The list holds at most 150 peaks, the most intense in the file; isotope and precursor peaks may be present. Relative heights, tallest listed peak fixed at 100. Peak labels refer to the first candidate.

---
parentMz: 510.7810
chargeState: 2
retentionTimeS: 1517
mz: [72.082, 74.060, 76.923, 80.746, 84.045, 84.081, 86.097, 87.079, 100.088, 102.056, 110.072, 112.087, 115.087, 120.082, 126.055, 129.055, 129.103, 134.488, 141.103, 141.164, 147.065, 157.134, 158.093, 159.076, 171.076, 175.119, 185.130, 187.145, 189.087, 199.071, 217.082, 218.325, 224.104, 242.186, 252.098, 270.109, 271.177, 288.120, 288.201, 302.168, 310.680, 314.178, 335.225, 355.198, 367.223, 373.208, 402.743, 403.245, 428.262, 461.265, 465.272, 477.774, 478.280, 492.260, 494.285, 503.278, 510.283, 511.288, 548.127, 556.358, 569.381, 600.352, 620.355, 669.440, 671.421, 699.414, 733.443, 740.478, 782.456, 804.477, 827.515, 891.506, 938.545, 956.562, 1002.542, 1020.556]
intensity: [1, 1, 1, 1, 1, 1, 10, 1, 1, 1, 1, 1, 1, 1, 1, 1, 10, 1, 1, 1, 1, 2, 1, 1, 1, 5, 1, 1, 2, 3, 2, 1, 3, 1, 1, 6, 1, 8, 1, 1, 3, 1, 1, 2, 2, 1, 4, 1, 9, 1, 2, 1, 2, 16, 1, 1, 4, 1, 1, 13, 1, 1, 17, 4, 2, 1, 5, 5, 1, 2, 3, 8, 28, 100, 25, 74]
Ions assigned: 175.119 y1, 288.201 y2, 492.260 y4, 620.355 y5, 310.680 y5²⁺, 733.443 y6, 367.223 y6²⁺, 804.477 y7, 402.743 y7²⁺, 891.506 y8, 217.082 b2, 288.120 b3, 158.093 y1-NH3, 271.177 y2-NH3, 428.262 y4-CH4SO, 556.358 y5-CH4SO, 302.168 y5-NH3²⁺, 669.440 y6-CH4SO, 335.225 y6-CH4SO²⁺, 740.478 y7-CH4SO, 827.515 y8-CH4SO, 199.071 b2-H2O, 270.109 b3-H2O, 102.056 a1, 189.087 a2, 1020.556 parent, 84.045 E-H2O immonium, 84.081 K-NH3 immonium, 86.097 L/I immonium, 112.087 R-NH3 immonium, 403.245 y7²⁺ 13C
Leading candidate: ESAIKGM(+15.99)IR
How sure: confident
Chemical formula: C42H77N13O14S
Calculated mass: 1019.5434 Da
Error: +4.0 ppm
Explained intensity: 51%
Bonds covered: 7 of 8
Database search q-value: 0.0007
Organism: Homo sapiens
Measured neutral mass: 1019.547 Da
Residues whose order the peaks leave open: G6-M7

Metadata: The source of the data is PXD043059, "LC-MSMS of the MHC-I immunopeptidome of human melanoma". Taxonomy: Homo sapiens. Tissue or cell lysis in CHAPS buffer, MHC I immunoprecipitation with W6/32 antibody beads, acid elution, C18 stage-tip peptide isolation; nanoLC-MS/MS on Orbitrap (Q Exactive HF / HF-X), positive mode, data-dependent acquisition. Recorded for this sample: extract: MHC class I immunoprecipitated peptides. The analysis was done without digesting the sample with a protease.